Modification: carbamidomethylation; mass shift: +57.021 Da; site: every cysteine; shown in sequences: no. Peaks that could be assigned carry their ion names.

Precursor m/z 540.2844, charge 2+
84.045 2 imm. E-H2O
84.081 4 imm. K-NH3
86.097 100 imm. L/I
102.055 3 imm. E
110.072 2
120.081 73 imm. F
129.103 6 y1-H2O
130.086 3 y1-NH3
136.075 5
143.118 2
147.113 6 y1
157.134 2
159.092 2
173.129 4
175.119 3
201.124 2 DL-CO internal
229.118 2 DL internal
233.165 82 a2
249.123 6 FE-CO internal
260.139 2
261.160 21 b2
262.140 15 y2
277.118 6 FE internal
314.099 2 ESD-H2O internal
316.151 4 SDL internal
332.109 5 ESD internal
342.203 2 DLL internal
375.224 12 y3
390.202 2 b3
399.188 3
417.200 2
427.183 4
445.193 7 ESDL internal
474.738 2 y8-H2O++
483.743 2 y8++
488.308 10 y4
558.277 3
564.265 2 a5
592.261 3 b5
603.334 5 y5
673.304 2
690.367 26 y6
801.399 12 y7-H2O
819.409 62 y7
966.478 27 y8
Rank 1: LFESDLLDK (near certain)
Formula: C49H78N10O17 | Mass error: -0.4 ppm | Explained intensity: 93% | Backbone bonds with an ion: 8 of 8 | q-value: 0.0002 | Neutral mass: 1078.554 Da

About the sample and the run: Source species: Methylocystis hydrogenophila. Peptides were produced with trypsin as the protease. Data were collected on Q Exactive.